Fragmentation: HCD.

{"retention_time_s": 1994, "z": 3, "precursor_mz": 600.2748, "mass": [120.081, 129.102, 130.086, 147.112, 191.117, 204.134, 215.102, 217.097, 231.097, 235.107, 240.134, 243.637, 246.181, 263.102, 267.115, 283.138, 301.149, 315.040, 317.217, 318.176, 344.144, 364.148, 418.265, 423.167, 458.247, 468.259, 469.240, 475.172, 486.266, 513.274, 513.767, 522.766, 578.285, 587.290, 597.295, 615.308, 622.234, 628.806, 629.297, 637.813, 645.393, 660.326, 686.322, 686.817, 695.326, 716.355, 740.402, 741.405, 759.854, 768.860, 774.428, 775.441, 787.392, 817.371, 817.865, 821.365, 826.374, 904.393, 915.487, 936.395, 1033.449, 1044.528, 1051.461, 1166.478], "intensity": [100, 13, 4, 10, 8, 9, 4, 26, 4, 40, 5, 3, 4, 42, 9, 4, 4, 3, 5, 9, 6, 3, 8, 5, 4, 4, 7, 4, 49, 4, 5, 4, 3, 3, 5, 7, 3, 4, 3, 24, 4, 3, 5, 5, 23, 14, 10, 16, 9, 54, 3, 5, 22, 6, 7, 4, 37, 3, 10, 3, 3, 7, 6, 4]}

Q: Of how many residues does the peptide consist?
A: It has 16 residues.

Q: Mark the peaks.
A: {"Imm-F": 120.081, "y14(2+)": 768.860, "y5": 486.266, "b2": 263.102, "a2": 235.107, "y15(2+)": 826.374, "y12(2+)": 637.813, "y13(2+)": 695.326, "y8": 787.392, "y7": 716.355, "y1-18": 129.102, "y1": 147.112, "y9": 915.487, "y14-18(2+)": 759.854, "y3": 318.176, "y2": 204.134, "y6": 615.308, "y10": 1044.528, "y15-18(2+) 13C": 817.865, "y5-17": 469.240, "y15-18(2+)": 817.371, "y6-18": 597.295, "y13-17(2+)": 686.817, "y10-18(2+)": 513.767, "y13-18(2+)": 686.322, "int TE": 231.097, "y1-17": 130.086, "y3-17": 301.149, "y10(2+)": 522.766, "y9(2+)": 458.247, "y12-18(2+)": 628.806, "int PAN": 283.138, "y11(2+)": 587.290, "y11-18(2+)": 578.285, "int FDT": 364.148, "y12-17(2+)": 629.297, "y5(2+)": 243.637}

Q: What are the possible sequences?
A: FDFDTEEKATEPANGK
Reliability: 99%

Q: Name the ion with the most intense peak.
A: The m/z 120.081 peak is Imm-F, meaning the immonium ion of phenylalanine.